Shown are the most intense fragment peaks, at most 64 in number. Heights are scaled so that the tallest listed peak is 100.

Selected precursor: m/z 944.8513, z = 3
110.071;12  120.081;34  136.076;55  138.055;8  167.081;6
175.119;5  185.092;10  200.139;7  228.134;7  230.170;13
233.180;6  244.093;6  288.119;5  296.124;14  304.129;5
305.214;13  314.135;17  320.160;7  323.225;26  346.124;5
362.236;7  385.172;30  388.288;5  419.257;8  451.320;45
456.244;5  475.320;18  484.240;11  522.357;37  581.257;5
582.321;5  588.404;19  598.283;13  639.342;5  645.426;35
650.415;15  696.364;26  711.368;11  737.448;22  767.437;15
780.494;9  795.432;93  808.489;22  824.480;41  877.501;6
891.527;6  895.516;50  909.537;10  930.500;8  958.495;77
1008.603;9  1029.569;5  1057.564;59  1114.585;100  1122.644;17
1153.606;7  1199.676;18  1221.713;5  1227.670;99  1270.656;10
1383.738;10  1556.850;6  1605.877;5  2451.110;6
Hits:
* (tmtpro)-NYGGVYVGLPSEAVNIASSQAK(tmtpro) (confidence 0.99)
Mods: a TMTpro tag on the N-terminus and a TMTpro tag on K22
Chemical formula: C114[13C]14H204N28[15N]4O39
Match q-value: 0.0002
Neutral mass: 2831.532 Da
Order taken from the database: P10-A13
Identified fragments:
* 136.08 = imm. Y
* 167.08 = internal-PS-H2O
* 185.09 = internal-PS
* 200.14 = internal-NI-CO
* 228.13 = internal-NI
* 288.12 = internal-SEA
* 296.12 = internal-PSE-H2O
* 305.21 = whole tag
* 314.14 = internal-PSE
* 320.16 = internal-GVY
* 385.17 = internal-PSEA
* 419.26 = b(1)
* 451.32 = y(1)
* 484.24 = internal-PSEAV
* 522.36 = y(2)
* 582.32 = b(2)
* 598.28 = internal-PSEAVN
* 639.34 = b(3)
* 650.42 = y(3)
* 696.36 = b(4)
* 737.45 = y(4)
* 767.44 = a(5)
* 795.43 = b(5)
* 824.48 = y(5)
* 877.50 = y(6)-H2O
* 895.52 = y(6)
* 930.50 = a(6)
* 958.50 = b(6)
* 1008.60 = y(7)
* 1029.57 = a(7)
* 1057.56 = b(7)
* 1114.59 = b(8)
* 1122.64 = y(8)
* 1199.68 = a(9)
* 1221.71 = y(9)
* 1227.67 = b(9)
* 1605.88 = y(13)

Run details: In terms of species, the sample is from Rattus norvegicus. Cleaved with trypsin. Tandem mass spectra were obtained on Q Exactive HF.